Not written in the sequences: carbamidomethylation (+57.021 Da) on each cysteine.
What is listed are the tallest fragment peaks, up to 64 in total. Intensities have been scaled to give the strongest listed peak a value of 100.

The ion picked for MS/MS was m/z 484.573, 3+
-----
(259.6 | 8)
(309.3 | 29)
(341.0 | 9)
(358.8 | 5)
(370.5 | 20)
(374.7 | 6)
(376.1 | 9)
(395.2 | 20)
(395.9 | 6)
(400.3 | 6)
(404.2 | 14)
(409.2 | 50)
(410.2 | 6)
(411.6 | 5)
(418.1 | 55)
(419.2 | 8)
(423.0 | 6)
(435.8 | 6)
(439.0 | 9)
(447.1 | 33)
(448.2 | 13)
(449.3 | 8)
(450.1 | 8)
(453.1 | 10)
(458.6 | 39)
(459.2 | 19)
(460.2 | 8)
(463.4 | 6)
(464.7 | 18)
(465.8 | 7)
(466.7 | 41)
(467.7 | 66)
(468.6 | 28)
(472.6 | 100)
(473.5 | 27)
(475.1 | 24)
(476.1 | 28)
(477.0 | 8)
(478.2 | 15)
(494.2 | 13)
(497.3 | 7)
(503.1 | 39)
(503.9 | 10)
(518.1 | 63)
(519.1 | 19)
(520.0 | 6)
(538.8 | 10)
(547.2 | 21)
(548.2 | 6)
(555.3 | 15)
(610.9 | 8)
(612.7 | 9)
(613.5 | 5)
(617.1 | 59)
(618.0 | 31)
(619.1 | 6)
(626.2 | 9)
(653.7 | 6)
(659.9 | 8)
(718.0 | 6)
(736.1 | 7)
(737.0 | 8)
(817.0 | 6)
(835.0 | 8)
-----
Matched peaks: 376.1 [y3] | 447.1 [y4] | 518.1 [y5] | 259.6 [y5++] | 617.1 [y6] | 547.2 [y10++] | 626.2 [y12++] | 736.1 [b7] | 835.0 [b8] | 418.1 [b8++] | 467.7 [b9++] | 503.1 [b10++] | 341.0 [b4-H2O] | 409.2 [b8-H2O++] | 458.6 [b9-H2O++] | 494.2 [b10-H2O++] | 448.2 [y4 isotope] | 519.1 [y5 isotope] | 618.0 [y6 isotope]
Leading candidate: EAGTTM[Oxidation]EVVAAQTK (high)
Formula: C59H102N16O24S
Calculated mass: 1450.6974 Da
Bonds covered: 7 of 13
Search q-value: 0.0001
Stretches of unproven order: E1-A2, G3-T4, T5-E7, Q12-K14

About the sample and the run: The peptides result from digestion with trypsin. Precursors were fragmented using CID. Fragment tolerance: 0.5 m/z.